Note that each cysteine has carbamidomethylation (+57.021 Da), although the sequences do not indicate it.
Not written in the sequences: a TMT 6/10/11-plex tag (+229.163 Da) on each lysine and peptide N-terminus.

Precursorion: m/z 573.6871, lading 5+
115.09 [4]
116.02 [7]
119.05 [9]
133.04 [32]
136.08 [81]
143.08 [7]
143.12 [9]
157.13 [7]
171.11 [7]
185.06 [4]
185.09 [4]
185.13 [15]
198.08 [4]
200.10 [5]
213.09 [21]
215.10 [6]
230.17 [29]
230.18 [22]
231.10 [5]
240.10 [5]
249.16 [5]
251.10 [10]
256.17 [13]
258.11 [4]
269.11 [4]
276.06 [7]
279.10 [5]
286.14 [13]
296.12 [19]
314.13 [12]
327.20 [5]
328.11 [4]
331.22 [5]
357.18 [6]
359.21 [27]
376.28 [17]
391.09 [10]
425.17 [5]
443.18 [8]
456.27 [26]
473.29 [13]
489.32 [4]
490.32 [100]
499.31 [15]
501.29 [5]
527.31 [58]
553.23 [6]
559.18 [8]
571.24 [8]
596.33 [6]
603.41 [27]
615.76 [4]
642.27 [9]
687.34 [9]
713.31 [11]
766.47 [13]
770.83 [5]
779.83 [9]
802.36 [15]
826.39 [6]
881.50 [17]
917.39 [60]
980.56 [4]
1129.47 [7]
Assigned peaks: y1 +K at 376.28, y2 +N at 490.32, y3 +I at 603.41, y4 +Y at 766.47, y5 +D at 881.50, y6 +V at 980.56, b1 +E at 359.21, b2 +P at 456.27, b3 +A at 527.31, b4 +C at 687.34, b5 +D at 802.36, b6 +D at 917.39, b8 +PD at 1129.47, y2-NH3 at 473.29, a1 at 331.22, a3 at 499.31, internal AA-CO at 115.09, internal AA at 143.08, internal AV-CO at 143.12, internal AL-CO at 157.13, internal AV at 171.11, internal DP-CO at 185.09, internal AL at 185.13, internal QA at 200.10, internal DP at 213.09, internal VD at 215.10, internal TE at 231.10, internal EQ-H2O at 240.10, internal DY-CO at 251.10, internal AAL at 256.17, internal EQ at 258.11, internal CD at 276.06, internal DY at 279.10, internal AVD at 286.14, internal PDT-H2O at 296.12, internal PDT at 314.13, internal AALA at 327.20, internal DDP at 328.11, internal AAVD at 357.18, internal CDD at 391.09, internal PDTE at 443.18, internal PACDD at 559.18, internal PDTEQ at 571.24, internal PDTEQA at 642.27, imm(C(cam)) at 133.04, imm(Y) at 136.08, cleaved tag at 230.17
Interpretation: EPACDDPDTEQAALAAVDYINK
Match confidence: near certain
Molecular formula: C117[13C]8H196N28[15N]2O44S
Theoretical neutral mass: 2863.3951 Da
Precursor error: +1.4 ppm
Intensity explained: 87%
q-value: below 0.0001
Protein: Alpha-2-HS-glycoprotein (AHSG, P12763)
Neutral mass: 2863.399 Da

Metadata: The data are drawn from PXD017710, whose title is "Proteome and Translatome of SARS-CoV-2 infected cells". The specimen is from Homo sapiens. Experimental condition: run type: fraction series; material: cells; fraction: 2. enzyme=trypsin. Setup: Q Exactive HF, HCD.